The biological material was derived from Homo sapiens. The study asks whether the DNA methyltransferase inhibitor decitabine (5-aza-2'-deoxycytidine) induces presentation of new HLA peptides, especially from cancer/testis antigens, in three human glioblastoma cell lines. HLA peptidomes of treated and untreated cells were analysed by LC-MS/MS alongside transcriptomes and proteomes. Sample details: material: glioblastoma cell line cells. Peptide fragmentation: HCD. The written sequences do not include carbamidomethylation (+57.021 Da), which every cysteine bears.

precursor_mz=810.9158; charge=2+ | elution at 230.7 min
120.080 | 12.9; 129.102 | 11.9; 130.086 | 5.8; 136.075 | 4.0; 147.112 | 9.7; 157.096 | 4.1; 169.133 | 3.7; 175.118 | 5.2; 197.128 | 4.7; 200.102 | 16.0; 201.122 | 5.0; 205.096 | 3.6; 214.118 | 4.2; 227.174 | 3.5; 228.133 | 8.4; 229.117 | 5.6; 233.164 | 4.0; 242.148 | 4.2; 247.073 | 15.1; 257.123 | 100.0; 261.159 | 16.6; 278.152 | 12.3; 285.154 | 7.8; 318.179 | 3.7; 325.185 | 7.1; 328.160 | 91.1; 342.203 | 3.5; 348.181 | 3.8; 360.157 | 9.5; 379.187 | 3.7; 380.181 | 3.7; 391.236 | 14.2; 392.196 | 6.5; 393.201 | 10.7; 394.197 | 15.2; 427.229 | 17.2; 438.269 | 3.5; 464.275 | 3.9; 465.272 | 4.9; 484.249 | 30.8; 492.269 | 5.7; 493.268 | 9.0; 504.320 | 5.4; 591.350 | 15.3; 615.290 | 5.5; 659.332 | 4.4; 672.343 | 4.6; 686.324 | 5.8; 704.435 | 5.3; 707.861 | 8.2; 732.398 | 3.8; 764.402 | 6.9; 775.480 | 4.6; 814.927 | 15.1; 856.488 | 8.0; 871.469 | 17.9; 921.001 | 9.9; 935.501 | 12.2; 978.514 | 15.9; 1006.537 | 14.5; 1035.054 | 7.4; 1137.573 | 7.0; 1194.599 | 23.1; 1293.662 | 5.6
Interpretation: [Carbamyl]-GVGAVGMACAISILMK
Confidence: 99%
Monoisotopic mass: 1619.8197 Da
Precursor error: -1.7 ppm
Explained intensity: 61%
Bond coverage: 13 of 15
From protein: L-lactate dehydrogenase A chain (LDHA, P00338)
Residues: 27-42
Precursor neutral mass: 1619.817 Da
Assigned peaks: 147.112 y1+, 278.152 y2+, 391.236 y3+, 504.320 y4+, 591.350 y5+, 704.435 y6+, 935.501 y8+, 1006.537 y9+, 1137.573 y10+, 1194.599 y11+, 1293.662 y12+, 200.102 b2+, 257.123 b3+, 328.160 b4+, 427.229 b5+, 484.249 b6+, 615.290 b7+, 686.324 b8+, 129.102 y1-H2O+, 130.086 y1-NH3+, 157.096 VG internal, 201.122 IS internal, 227.174 IL internal, 228.133 VGA internal, 285.154 GAVG internal